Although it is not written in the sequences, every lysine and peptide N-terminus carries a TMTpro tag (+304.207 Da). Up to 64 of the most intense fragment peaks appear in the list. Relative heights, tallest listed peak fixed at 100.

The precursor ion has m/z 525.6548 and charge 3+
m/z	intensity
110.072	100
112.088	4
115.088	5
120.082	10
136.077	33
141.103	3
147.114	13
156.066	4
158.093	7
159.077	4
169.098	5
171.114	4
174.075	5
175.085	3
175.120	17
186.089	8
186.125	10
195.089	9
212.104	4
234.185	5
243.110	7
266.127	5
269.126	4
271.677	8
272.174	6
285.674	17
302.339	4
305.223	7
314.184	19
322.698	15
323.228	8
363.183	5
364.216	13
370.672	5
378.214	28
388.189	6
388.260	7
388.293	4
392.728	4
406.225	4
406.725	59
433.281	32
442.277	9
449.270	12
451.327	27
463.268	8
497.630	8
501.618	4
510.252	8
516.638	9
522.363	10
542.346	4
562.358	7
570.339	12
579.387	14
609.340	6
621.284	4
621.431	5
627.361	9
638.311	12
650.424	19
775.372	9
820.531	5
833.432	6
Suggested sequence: QHGQGLAQK (99%)
Elemental formula: C56[13C]14H117N17[15N]4O19
Precursor mass error: +15.2 ppm
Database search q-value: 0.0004
Source protein: Plexin-B1 (Plxnb1, Q8CJH3)
Position in protein: 1291-1299
Protein's organism: Mus musculus
Residues whose order the peaks leave open: none
Peak annotations: 110.072 imm H, 158.093 GQ-CO internal, 171.114 GL internal, 186.089 GQ internal, 195.089 HG internal, 243.110 GQG internal, 285.674 b2++, 314.184 b3++, 378.214 b4++, 406.725 b5++, 433.281 b1+, 451.327 y1+, 463.268 b6++, 542.346 a2+, 562.358 y2-NH3+, 570.339 b2+, 579.387 y2+, 627.361 b3+, 650.424 y3+, 820.531 y5+

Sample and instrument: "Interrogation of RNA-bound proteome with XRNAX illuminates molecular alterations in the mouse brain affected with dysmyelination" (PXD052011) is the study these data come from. Sample species: Mus musculus. The study used XRNAX RNA-protein interactome capture after UV crosslinking of mouse brain homogenates to profile RNA-bound proteins in dysmyelinated (shiverer) brain compared with wild type, alongside whole brain proteomics. Homogenization by cryo-pulverization or Dounce homogenization was also compared. Samples were TMT-multiplexed, so each run holds several conditions. Conditions of this sample: material: whole brain. The digest was prepared with trypsin. Acquired on Q Exactive HF-X with HCD.